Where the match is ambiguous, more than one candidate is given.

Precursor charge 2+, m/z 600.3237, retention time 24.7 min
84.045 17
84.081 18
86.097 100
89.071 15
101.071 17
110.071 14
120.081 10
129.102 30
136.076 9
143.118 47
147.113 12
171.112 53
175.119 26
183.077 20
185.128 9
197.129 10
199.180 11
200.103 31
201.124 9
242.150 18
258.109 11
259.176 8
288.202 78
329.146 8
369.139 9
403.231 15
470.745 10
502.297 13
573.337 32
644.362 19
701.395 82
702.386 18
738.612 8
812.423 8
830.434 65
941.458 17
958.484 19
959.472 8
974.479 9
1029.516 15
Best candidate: GLAQEGAAVDLR - very strong, 99%
Modified residues: none; Formula: C50H86N16O18; Precursor error: +1.9 ppm; Matched intensity: 77%; Backbone bonds with an ion: 10 of 11; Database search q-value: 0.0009; Source protein: Mannitol-specific phosphotransferase enzyme IIA component (mtlA, E6MGJ6); Protein's organism: Pseudoramibacter alactolyticus; Neutral mass: 1198.633 Da; Order not fixed by the main ion series: G1-L2
Peaks accounted for: 84.045 = Imm-E-H2O; 86.097 = Imm-L/I; 101.071 = Imm-Q; 143.118 = a2; 171.112 = b2; 175.119 = y1; 185.128 = internal LA; 200.103 = internal AQ; 242.150 = b3; 258.109 = internal QE; 288.202 = y2; 329.146 = internal AQE; 403.231 = y3; 470.745 = y9-H2O²⁺; 502.297 = y4; 573.337 = y5; 644.362 = y6; 701.395 = y7; 812.423 = y8-H2O; 830.434 = y8; 941.458 = y9-NH3; 958.484 = y9; 1029.516 = y10

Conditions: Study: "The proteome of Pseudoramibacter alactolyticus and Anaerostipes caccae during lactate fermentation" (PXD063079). The study's record names Anaerostipes caccae and Pseudoramibacter alactolyticus. Digestion: trypsin. Acquired on Q Exactive with HCD.